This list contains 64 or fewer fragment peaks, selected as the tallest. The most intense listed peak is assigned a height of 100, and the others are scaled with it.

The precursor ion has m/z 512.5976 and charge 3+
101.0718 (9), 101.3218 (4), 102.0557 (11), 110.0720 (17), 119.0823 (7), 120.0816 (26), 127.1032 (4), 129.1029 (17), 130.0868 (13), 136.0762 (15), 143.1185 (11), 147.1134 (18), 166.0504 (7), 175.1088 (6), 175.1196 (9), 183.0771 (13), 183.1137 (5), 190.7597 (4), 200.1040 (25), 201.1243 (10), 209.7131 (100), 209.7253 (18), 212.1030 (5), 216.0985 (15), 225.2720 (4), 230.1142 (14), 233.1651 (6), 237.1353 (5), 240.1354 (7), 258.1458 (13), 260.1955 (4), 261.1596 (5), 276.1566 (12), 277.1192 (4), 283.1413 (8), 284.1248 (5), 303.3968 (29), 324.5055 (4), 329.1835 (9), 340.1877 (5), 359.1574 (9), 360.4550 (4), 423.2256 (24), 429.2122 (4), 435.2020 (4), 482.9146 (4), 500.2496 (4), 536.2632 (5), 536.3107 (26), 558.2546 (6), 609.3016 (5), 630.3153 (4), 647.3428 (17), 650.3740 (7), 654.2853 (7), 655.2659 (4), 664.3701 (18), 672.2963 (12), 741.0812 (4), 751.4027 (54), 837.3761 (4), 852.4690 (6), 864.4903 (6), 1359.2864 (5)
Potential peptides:
1. AQTQENLSQLFEK, near certain, 99%
PTMs: none | Formula: C66H106N18O24 | Calculated mass: 1534.7627 Da | Matched intensity: 58% | Bond coverage: 10 of 12 | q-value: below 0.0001 | Precursor neutral mass: 1534.771 Da
Fragment assignments:
mz,ion
147.1134,y1+
276.1566,y2+
423.2256,y3+
536.3107,y4+
664.3701,y5+
751.4027,y6+
864.4903,y7+
200.1040,b2+
429.2122,b4+
558.2546,b5+
672.2963,b6+
129.1029,y1-H2O+
130.0868,y1-NH3+
258.1458,y2-H2O+
647.3428,y5-NH3+
183.0771,b2-NH3+
283.1413,b3-H2O+
284.1248,b3-NH3+
654.2853,b6-H2O+
655.2659,b6-NH3+
183.1137,int. LS-H2O
201.1243,int. LS
212.1030,int. QT-H2O
216.0985,int. SQ
230.1142,int. QT
233.1651,int. LF-CO
261.1596,int. LF
277.1192,int. FE
329.1835,int. LSQ
359.1574,int. TQE
101.0718,imm Q
102.0557,imm E
120.0816,imm F

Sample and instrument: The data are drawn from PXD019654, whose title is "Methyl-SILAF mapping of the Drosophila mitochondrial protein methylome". Sample origin: Drosophila melanogaster. Digest: trypsin. Frag. method: HCD.